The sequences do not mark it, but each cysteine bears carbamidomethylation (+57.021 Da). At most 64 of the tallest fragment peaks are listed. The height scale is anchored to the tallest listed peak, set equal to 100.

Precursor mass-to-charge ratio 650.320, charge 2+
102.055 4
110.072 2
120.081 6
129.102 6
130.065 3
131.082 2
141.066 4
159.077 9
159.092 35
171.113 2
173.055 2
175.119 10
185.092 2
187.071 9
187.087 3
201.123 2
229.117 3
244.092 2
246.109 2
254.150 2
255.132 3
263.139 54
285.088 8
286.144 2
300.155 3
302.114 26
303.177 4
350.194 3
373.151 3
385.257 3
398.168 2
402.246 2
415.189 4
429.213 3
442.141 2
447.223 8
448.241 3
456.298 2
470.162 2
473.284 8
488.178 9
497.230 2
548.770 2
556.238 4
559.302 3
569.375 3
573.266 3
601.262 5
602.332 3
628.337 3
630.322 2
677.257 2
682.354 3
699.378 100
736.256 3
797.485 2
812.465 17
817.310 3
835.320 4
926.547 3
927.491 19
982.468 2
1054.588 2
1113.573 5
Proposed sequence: GEWDLPEAVQR
Match confidence: 0.99
Also possible: none
Elemental formula: C57H86N16O19
Share of listed intensity explained: 64%
Bonds covered: 9 of 10
Protein: Threonine--tRNA ligase, mitochondrial (TARS2, Q9BW92)
Organism: Homo sapiens
Fragment ions: 175.12 (y_1), 303.18 (y_2), 402.25 (y_3), 473.28 (y_4), 602.33 (y_5), 699.38 (y_6), 350.19 (y_6^2), 812.47 (y_7), 927.49 (y_8), 1113.57 (y_9), 187.07 (b_2), 373.15 (b_3), 488.18 (b_4), 601.26 (b_5), 682.35 (y_6-17), 548.77 (y_9-17^2), 470.16 (b_4-18), 159.08 (a_2), 573.27 (a_5), 171.11 (int AV), 201.12 (int DL-28), 229.12 (int DL), 300.16 (int EAV), 302.11 (int WD), 102.06 (immonium E), 159.09 (immonium W)
Probably mixed in: DGAGAEEVLAPLR (2+, m/z 649.34): 173.06 (b_2), 244.09 (b_3), 385.26 (y_3), 569.38 (y_5), 797.49 (y_7), 1054.59 (y_10)

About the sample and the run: Sampled organism(s): Homo sapiens. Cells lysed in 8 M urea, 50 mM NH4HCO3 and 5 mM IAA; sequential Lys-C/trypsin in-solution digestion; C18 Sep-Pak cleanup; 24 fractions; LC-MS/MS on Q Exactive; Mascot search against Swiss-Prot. MS/MS fragmentation: HCD.